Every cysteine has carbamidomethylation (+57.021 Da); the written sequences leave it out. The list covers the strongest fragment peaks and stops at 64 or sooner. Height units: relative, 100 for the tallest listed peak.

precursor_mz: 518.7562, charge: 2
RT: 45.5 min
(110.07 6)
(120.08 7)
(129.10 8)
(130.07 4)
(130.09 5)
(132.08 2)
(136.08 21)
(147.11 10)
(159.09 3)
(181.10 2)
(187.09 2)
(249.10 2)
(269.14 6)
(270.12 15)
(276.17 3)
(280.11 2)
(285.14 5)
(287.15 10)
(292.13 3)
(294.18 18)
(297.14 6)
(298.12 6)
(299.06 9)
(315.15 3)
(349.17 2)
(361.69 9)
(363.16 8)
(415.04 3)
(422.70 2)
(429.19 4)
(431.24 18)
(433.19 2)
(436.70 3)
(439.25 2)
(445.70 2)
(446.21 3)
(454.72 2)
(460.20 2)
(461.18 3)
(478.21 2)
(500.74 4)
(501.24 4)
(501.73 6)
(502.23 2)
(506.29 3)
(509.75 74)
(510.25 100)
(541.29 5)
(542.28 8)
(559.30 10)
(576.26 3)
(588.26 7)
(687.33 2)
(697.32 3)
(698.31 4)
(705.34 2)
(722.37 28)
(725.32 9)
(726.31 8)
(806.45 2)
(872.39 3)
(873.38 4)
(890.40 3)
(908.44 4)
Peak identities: 510.25 (p-NH3^2); 509.75 (p-H2O^2); 722.37 (y5); 136.08 (immonium Y); 431.24 (y3); 294.18 (y2); 287.15 (a2); 147.11 (y1); 559.30 (y4); 725.32 (b5-H2O); 361.69 (y5^2); 542.28 (y4-NH3); 726.31 (b5-NH3); 363.16 (b5-H2O^2); 129.10 (y1-H2O); 588.26 (b4-H2O); 120.08 (immonium F); 110.07 (immonium H); 297.14 (b2-H2O); 298.12 (b2-NH3); 285.14 (int(HF)); 130.09 (y1-NH3); 541.29 (y4-H2O); 429.19 (int(YQH)); 873.38 (b6-NH3); 908.44 (y6); 159.09 (immonium W); 292.13 (int(YQ)); 890.40 (b6); 872.39 (b6-H2O); 436.70 (b6-H2O^2); 276.17 (y2-H2O); 461.18 (b3-NH3); 446.21 (y6-NH3^2); 576.26 (int(YQHF)); 315.15 (b2); 445.70 (b6^2); 478.21 (b3); 460.20 (b3-H2O); 705.34 (y5-NH3); 454.72 (y6^2)
Hits:
* QWYQHFK - firm, 99%
Mods: none; Precursor error: +5.0 ppm; Bond coverage: 6 of 6; From protein: Ribitol-5-phosphate xylosyltransferase 1 (RXYLT1, Q9Y2B1); Organism: Homo sapiens; Precursor neutral mass: 1035.498 Da; Order not fixed by the main ion series: none

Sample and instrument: Species of origin: Homo sapiens. Frag. method: HCD.